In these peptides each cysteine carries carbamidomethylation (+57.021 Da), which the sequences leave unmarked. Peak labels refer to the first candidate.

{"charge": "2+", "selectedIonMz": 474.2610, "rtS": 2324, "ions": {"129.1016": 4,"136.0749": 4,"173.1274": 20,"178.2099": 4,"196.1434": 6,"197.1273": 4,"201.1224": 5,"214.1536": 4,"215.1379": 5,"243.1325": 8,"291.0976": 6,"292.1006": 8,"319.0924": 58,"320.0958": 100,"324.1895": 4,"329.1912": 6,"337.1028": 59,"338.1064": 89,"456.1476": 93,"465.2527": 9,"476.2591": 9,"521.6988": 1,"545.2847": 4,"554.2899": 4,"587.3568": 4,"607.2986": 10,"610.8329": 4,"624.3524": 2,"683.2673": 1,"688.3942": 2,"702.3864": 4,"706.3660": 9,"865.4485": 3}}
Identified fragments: a_2 (214.15); b_3-NH3 (324.19); y_3 (329.19); prec-H2O++ (465.25); y_4 (476.26); y_5 (607.30); y_6 (706.37)
Interpretation: QLVMFGPR
Reliability: 90%
Alternatives: -
Mods: none
Elemental formula: C43H70N12O10S
Monoisotopic mass: 946.5059 Da
Share of listed intensity explained: 9%
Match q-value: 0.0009
From protein: ABC transporter, ATP-binding protein (MSMEG_1366, A0QS64)
Taxon: Mycolicibacterium smegmatis
Neutral mass: 946.507 Da
Residues the ladder does not order: Q1-L2, G6-R8

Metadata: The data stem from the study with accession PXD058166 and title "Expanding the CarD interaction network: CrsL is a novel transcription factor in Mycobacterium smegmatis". Origin (species): Mycolicibacterium smegmatis. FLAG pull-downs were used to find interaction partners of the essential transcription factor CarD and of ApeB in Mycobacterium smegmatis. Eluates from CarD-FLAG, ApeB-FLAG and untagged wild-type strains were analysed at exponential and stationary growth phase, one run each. Conditions of this sample: material: cells; genotype: CarD-FLAG; treatment: anhydrotetracycline induction; dose: 1 ng/mL anhydrotetracycline; time: stationary phase (24 h); medium: Middlebrook 7H9 with 0.2% glycerol and 0.05% Tween 80; extract: anti-FLAG immunoprecipitation eluate. Enzyme: trypsin. MS2 spectra: HCD, acquired on Orbitrap Fusion Lumos.